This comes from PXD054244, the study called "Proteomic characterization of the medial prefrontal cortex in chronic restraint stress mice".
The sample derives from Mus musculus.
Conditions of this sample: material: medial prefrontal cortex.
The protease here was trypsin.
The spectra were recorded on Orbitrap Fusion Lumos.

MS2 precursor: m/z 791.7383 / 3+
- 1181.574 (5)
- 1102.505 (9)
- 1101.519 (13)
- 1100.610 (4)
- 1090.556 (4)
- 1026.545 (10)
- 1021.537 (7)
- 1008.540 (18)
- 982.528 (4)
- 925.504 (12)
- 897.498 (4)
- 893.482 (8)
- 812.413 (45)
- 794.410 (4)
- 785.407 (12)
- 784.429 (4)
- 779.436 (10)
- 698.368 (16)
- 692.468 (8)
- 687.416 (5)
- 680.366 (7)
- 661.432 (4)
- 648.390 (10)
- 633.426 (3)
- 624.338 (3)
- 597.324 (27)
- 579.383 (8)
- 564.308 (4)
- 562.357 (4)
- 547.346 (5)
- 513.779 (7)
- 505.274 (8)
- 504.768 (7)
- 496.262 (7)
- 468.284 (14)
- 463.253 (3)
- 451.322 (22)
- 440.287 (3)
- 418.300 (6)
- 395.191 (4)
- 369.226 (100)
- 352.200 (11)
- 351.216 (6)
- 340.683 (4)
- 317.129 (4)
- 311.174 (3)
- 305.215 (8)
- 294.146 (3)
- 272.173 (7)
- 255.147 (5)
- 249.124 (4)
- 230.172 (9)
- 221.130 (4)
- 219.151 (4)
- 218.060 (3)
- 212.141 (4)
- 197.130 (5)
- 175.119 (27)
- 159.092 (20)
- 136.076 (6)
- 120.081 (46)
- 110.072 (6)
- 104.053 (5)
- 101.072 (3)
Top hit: (tmtpro)-YETNLTFVGC(cam)VGMLDPPR, 99%
Modified residues: a TMTpro tag on the N-terminus and carbamidomethylation on C10
Theoretical neutral mass: 2372.1829 Da
Mass error: +4.3 ppm
Explained intensity: 64%
Cleavages seen: 11 of 17
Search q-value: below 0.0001
Protein match: Sarcoplasmic/endoplasmic reticulum calcium ATPase 2 (Atp2a2, O55143)
Identified fragments: y3 at 369.226 | imm(F) at 120.081 | b4 at 812.413 | y1 at 175.119 | b2 at 597.324 | b6-H2O at 1008.540 | b3 at 698.368 | b1 at 468.284 | y10 at 1101.519 | y7 at 785.407 | b5 at 925.504 | y3-NH3 at 352.200 | b6 at 1026.545 | intact tag at 305.215 | y2 at 272.173 | b3-H2O at 680.366 | imm(Y) at 136.076 | y3-H2O at 351.216 | y2-NH3 at 255.147 | imm(M) at 104.053 | b4-H2O at 794.410 | internal-TF at 249.124 | internal-VGC(cam) at 317.129 | internal-TF-CO at 221.130 | a5 at 897.498 | a1 at 440.287 | internal-GC(cam) at 218.060
Further peaks fit a co-eluting peptide: (tmtpro)-LETMNQC(cam)WESVLQK(tmtpro)/3 at m/z 792.09, with y1 at 451.322 | b2 at 547.346 | y2 at 579.383 | b3 at 648.390 | y3 at 692.468 | b4 at 779.436 | b5 at 893.482 | b6 at 1021.537 | b7 at 1181.574